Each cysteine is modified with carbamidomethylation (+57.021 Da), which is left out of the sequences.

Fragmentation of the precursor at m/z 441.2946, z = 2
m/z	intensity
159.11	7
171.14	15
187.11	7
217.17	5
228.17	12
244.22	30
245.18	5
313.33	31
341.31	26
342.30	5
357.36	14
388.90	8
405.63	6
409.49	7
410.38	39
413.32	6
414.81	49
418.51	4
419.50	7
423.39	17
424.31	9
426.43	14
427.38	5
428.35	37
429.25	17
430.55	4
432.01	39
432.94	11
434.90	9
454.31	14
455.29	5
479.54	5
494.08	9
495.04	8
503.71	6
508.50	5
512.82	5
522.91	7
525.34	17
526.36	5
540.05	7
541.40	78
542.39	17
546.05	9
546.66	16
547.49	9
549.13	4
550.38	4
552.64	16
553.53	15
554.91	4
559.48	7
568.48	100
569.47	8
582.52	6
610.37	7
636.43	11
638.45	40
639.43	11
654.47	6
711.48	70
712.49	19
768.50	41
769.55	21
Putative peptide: LGGLLALPK 99%
Chemical formula: C42H76N10O10
Calculated monoisotopic mass: 880.5746 Da
Precursor error: +0.1 ppm
Explained intensity: 50%
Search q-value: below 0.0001
Peaks accounted for: 171.14: b_2, 228.17: b_3, 244.22: y_2, 341.31: b_4, 357.36: y_3, 428.35: y_4, 432.01: p-18^2+, 454.31: b_5, 455.29: b_5 isotope, 525.34: b_6, 526.36: b_6 isotope, 541.40: y_5, 542.39: y_5 isotope, 636.43: y_6-18, 638.45: b_7, 639.43: b_7 isotope, 654.47: y_6, 711.48: y_7, 712.49: y_7 isotope, 768.50: y_8, 769.55: y_8 isotope

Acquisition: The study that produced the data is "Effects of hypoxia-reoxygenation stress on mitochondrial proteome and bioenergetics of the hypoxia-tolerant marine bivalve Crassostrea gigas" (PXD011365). Species sampled: Magallana gigas. Sample conditions: material: gill mitochondria; extract: phosphoprotein-enriched mitochondrial proteins. The proteins were cleaved with trypsin. Low-resolution MS/MS; allow 0.5 m/z on fragment masses.